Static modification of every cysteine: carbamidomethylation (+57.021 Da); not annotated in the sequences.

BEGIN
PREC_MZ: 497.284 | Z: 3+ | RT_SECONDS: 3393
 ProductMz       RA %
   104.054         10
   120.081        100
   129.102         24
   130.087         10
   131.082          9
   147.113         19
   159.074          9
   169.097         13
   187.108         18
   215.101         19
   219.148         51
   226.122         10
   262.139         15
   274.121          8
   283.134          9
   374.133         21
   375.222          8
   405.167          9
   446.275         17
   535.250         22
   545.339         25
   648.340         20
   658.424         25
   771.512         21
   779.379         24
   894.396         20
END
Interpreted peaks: [(147.113, "y(1) +K"), (446.275, "y(4) +GNK"), (545.339, "y(5) +V"), (658.424, "y(6) +L"), (771.512, "y(7) +L"), (129.102, "y(1)-H2O"), (130.087, "y(1)-NH3"), (219.148, "a(2)"), (169.097, "int(VS-H2O)"), (187.108, "int(VS)"), (374.133, "int(SGND)"), (120.081, "immonium F")]
ID: FVSGNDVLLVGNKK, 90%
Bonds covered: 5 of 13
From protein: GTP-binding protein (SP_1749, A0A0H2UR97)
Protein positions: 96-109
Species: Streptococcus pneumoniae

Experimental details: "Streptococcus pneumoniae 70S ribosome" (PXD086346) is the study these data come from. This one is from Streptococcus pneumoniae TIGR4. The study checks for ribosomal protein bL27 and its N-terminal processing in purified 70S ribosomes of Streptococcus pneumoniae. Ribosomes from wild-type TIGR4 are compared with those from a TIGR4 mutant lacking the Prp protease, one run each. Conditions of this sample: strain: TIGR4; material: purified 70S ribosome; extract: in-gel trypsin digest, three gel slices. Proteolysis was carried out with trypsin. Spectra were acquired on Q Exactive HF.